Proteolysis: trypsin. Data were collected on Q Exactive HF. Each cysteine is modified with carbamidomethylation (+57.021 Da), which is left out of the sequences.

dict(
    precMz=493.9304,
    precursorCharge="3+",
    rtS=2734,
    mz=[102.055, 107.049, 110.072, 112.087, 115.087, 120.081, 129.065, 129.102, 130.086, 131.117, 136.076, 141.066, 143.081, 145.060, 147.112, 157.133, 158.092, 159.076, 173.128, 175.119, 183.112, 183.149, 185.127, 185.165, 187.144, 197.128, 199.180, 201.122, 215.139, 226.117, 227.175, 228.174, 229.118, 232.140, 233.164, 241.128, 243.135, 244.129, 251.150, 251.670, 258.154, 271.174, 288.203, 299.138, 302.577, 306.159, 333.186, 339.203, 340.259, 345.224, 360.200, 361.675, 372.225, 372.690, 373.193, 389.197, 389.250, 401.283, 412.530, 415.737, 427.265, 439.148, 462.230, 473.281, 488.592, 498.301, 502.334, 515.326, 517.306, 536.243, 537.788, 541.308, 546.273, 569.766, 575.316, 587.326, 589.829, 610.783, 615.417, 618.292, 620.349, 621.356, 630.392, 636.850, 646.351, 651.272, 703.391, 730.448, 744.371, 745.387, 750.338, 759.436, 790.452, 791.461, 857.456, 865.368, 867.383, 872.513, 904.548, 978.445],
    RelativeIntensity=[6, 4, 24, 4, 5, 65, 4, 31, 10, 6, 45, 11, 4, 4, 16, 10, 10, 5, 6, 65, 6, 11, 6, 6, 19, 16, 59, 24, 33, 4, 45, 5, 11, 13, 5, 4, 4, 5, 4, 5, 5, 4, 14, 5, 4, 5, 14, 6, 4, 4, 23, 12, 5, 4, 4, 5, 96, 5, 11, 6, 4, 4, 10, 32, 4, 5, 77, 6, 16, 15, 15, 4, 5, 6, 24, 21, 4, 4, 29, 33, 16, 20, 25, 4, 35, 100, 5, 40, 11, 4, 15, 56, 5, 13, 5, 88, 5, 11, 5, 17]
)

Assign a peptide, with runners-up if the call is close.
1. TRYDDVDLITIR, 99%

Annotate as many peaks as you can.
imm. R-NH3 (112.087), imm. Y (136.076), y(1)-NH3 (158.092), y(1) (175.119), b(2)-NH3 (241.128), y(4)++ (251.670), b(2) (258.154), y(2)-NH3 (271.174), y(2) (288.203), y(3)-NH3 (372.225), y(3) (389.250), y(4) (502.334), b(4) (536.243), b(9)++ (546.273), y(5) (615.417), b(5) (651.272), y(6) (730.448), b(6) (750.338), b(7) (865.368), b(8) (978.445)